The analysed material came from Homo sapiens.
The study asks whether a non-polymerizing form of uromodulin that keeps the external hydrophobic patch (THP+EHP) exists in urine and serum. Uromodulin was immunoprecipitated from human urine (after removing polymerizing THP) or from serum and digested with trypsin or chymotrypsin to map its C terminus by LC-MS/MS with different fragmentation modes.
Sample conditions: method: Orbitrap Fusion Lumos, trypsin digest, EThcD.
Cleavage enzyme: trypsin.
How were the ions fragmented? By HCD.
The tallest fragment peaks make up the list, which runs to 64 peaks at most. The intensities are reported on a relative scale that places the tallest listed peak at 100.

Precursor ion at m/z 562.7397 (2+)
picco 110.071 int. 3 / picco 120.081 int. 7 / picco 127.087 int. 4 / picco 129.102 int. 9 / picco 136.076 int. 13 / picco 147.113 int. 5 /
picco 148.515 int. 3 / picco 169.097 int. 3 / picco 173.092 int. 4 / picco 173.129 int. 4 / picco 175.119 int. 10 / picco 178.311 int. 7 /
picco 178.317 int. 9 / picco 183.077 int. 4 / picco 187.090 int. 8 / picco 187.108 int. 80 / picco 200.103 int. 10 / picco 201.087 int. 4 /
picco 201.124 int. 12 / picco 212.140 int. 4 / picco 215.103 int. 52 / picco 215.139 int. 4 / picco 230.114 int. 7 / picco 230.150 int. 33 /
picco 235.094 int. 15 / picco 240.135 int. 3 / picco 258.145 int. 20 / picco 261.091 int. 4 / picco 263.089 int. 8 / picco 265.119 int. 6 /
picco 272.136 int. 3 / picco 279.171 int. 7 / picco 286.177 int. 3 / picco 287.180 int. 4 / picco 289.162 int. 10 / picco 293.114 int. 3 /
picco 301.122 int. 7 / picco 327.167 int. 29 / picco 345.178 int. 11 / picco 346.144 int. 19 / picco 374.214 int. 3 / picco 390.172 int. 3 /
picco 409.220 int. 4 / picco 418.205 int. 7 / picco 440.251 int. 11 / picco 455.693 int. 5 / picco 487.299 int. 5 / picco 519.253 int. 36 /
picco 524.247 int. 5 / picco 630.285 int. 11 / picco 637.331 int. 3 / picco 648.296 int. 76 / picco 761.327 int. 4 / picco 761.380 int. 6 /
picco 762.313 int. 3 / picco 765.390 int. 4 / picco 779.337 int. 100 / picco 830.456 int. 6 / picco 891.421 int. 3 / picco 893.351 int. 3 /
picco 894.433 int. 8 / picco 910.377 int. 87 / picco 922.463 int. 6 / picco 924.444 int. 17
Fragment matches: 175.119 [y1]; 289.162 [y2]; 418.205 [y3]; 519.253 [y4]; 648.296 [y5]; 779.337 [y6]; 390.172 [y6++]; 910.377 [y7]; 455.693 [y7++]; 215.103 [b2]; 346.144 [b3]; 272.136 [y2-NH3]; 630.285 [y5-H2O]; 761.327 [y6-H2O]; 762.313 [y6-NH3]; 893.351 [y7-NH3]; 187.108 [a2]; 235.094 [int(MM-CO)]; 261.091 [int(ME)]; 263.089 [int(MM)]
Possible identities:
1. DVMMETENR 0.99
Mods: none
Formula: C43H73N13O18S2
Calculated monoisotopic mass: 1123.4638 Da
Matched intensity: 62%
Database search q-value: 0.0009
Organism: Homo sapiens
Precursor neutral mass: 1123.465 Da
Residues whose order the peaks leave open: D1-V2